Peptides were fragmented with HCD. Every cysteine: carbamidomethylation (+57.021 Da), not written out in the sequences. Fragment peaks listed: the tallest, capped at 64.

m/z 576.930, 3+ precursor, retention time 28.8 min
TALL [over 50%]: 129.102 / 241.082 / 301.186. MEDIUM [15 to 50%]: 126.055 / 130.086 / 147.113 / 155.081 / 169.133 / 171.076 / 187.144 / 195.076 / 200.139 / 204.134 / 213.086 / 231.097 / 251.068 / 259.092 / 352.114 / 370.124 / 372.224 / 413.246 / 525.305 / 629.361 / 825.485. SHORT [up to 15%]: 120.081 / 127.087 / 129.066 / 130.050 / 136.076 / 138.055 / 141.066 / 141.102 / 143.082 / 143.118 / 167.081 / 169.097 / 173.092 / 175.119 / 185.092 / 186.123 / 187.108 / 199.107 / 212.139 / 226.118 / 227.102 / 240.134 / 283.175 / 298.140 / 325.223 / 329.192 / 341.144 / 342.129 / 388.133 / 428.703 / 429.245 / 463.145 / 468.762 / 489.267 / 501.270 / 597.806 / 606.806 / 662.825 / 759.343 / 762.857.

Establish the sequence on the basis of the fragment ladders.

Given a precursor m/z of 576.930 and a charge of 3+, the neutral mass equals 1727.768 Da.

The y ladder begins at 19.018 (water plus a proton) and is read from the C-terminus:
y1 147.113: +128.095 = K
y2 204.134: +57.021 = G
y3 301.186: +97.052 = P
y4 372.224: +71.038 = A
y5 501.270: +129.046 = E
y6 629.361: +128.091 = K
y8 825.485: +196.124 = maybe P + V; order not shown
From the last y ion up to MH+: 903.29 = a gap, left open

b ions read from the N-terminal end; the starting point is a proton (1.007):
b2 259.092: +258.085 = a gap consistent with E + E
b3 388.133: +129.041 = E

From b 388.133, y 825.485 and the neutral mass: 516.16 = a gap, left open

The steps fix <gap 258.085>E<gap 516.16><gap 196.124>KEAPGK, where a mass stands for residues that they leave open.

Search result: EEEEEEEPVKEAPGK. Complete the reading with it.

258.085 Da is EE, whose residues add up to 258.085.
516.16 Da is EEEE, whose residues add up to 516.170.
196.124 Da is PV, whose residues add up to 196.121.
Its calculated mass is 1727.774 Da, and the precursor gives 1727.768.

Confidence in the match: high, 99%
Interpreted peaks: PG-CO internal = 127.087; y1-H2O = 129.102; y1-NH3 = 130.086; AP-CO internal = 141.102; y1 = 147.113; PG internal = 155.081; AP internal = 169.097; y2-H2O = 186.123; y2-NH3 = 187.108; EP-CO internal = 199.107; y2 = 204.134; APG internal = 226.118; EP internal = 227.102; a2 = 231.097; b2-H2O = 241.082; b2 = 259.092; y3-H2O = 283.175; EAP internal = 298.140; y3 = 301.186; PVK internal = 325.223; b3-H2O = 370.124; y4 = 372.224; b3 = 388.133; y8(2+) = 413.246; y9-H2O(2+) = 468.762; y5 = 501.270; PVKEA internal = 525.305; y11-H2O(2+) = 597.806; y11(2+) = 606.806; y6 = 629.361; y8 = 825.485